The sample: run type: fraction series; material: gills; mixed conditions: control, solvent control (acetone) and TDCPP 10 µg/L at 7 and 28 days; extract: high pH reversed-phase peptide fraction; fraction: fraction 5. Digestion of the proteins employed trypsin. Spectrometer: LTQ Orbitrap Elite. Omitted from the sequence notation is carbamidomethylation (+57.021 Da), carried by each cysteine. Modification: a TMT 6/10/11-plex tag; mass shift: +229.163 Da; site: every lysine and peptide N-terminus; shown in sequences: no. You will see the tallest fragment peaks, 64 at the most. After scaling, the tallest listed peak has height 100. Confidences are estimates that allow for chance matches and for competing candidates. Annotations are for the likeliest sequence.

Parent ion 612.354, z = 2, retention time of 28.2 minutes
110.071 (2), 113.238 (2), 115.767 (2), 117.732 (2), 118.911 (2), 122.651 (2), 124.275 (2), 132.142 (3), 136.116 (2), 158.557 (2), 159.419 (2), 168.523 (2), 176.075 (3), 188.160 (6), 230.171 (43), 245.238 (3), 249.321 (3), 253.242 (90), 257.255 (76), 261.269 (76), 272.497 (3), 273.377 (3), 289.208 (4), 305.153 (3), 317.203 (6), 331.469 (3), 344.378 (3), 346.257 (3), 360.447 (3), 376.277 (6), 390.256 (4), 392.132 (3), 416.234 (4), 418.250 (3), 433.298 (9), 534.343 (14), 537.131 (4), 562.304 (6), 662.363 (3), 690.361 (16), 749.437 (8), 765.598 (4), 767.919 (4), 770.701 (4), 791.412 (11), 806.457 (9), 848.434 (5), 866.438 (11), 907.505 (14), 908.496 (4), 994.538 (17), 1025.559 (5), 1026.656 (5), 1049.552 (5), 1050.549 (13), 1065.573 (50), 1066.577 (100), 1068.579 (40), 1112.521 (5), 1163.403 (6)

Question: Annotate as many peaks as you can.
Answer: 230.171 = whole tag; 289.208 = a1; 317.203 = b1; 376.277 = y1; 390.256 = a2; 418.250 = b2; 433.298 = y2; 534.343 = y3; 562.304 = b4; 690.361 = b5; 749.437 = y5; 791.412 = b6; 806.457 = y6; 848.434 = b7; 907.505 = y7

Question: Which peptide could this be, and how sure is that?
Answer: STGSQTGK
Confidence in the match: 0.99